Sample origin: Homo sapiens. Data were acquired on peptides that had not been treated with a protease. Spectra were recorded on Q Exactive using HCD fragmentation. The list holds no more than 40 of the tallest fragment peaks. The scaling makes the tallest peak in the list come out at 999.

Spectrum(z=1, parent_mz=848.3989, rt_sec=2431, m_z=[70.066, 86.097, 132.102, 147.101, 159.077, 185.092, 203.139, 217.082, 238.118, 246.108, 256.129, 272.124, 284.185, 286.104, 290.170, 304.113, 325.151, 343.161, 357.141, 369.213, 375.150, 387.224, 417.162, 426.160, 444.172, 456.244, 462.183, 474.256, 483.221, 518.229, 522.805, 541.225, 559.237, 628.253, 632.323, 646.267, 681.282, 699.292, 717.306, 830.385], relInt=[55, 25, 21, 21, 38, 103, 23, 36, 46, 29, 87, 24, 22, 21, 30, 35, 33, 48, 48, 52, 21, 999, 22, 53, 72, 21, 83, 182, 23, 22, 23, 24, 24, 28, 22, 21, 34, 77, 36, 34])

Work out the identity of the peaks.
387.224,y4
474.256,y5
185.092,internal-SP
256.129,internal-ASP
462.183,b5
699.292,b8-H2O
444.172,b5-H2O
70.066,imm P
369.213,y4-H2O
357.141,b4-H2O
343.161,internal-SASP
238.118,internal-ASP-H2O
159.077,internal-SA
217.082,b2
717.306,b8
304.113,b3
830.385,parent-H2O
290.170,y3
246.108,internal-SAS
628.253,b7-H2O
86.097,imm L/I
272.124,internal-SPS
559.237,b6
541.225,b6-H2O
203.139,y2
632.323,y7
375.150,b4
456.244,y5-H2O
646.267,b7
132.102,y1

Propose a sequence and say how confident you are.
SESASPSAL, probability 99%

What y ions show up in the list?
y1, y2, y3, y4, y5 and y7.

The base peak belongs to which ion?
mz=387.224; ion=y4; description=the last 4 residues (PSAL), charge 1+

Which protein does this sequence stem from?
RAF proto-oncogene serine/threonine-protein kinase (RAF1, P04049), residues 285 to 293.